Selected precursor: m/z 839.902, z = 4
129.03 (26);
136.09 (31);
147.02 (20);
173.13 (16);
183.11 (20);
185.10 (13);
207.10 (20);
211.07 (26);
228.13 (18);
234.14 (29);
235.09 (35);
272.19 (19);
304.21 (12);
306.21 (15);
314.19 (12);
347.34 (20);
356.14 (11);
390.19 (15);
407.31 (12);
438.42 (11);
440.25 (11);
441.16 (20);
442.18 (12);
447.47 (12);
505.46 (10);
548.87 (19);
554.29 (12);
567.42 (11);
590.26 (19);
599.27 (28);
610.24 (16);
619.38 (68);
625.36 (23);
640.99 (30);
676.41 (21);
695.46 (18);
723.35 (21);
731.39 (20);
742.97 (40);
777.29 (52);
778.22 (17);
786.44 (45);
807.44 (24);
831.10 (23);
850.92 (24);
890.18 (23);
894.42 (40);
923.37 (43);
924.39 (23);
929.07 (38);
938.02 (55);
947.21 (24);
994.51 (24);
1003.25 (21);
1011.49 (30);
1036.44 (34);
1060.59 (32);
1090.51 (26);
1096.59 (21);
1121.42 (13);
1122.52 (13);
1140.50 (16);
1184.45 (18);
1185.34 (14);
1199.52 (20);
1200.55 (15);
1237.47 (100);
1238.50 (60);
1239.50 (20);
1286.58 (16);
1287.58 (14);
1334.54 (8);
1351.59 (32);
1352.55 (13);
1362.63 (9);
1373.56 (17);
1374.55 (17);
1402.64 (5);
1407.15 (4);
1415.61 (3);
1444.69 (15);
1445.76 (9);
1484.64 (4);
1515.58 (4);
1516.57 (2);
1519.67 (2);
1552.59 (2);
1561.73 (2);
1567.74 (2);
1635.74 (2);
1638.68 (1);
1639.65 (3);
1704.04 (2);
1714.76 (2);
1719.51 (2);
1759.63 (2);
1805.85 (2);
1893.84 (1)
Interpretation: RLHSLSISSDTTADSFSSLNPEEQEALYMK - secure, 99%
Bond coverage: 19 of 29; From protein: Oxysterol-binding protein (Osbpl7, A2A716); Residues: 346-375; Stretches of unproven order: R1-H3, S4-L5, S6-I7, S9-D10, T12-D14, E23-E25, Y28-M29
What each peak is: 129.03 = a1 or y1-18; 136.09 = Imm-Y; 147.02 = y1; 304.21 = b5^2; 390.19 = b3-17; 407.31 = b3; 441.16 = y3; 548.87 = b10^2; 554.29 = y4; 590.26 = b5-17; 599.27 = b11^2; 619.38 = y10^2; 625.36 = y5; 742.97 = b14^2; 786.44 = b15^2; 807.44 = b7; 850.92 = b16-18^2; 894.42 = b8; 938.02 = b18-18^2; 947.21 = b18^2; 1011.49 = y8; 1060.59 = b20^2; 1096.59 = b10; 1140.50 = y9; 1237.47 = y10; 1238.50 = y10 M+1; 1334.54 = y11-17; 1351.59 = y11; 1352.55 = y11 M+1; 1402.64 = b26^2; 1484.64 = b14; 1638.68 = y14; 1805.85 = b17

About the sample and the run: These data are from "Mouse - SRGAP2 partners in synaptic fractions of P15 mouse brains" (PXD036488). Organism of origin: Mus musculus. Sample details: strain: Swiss; material: brain synaptic membrane fraction; time: postnatal day 15; extract: co-immunoprecipitation, on-bead tryptic digest. Digested with trypsin. Acquisition details: instrument Orbitrap Fusion, fragmentation HCD. Fragment masses are of low resolution, good to about 0.5 m/z.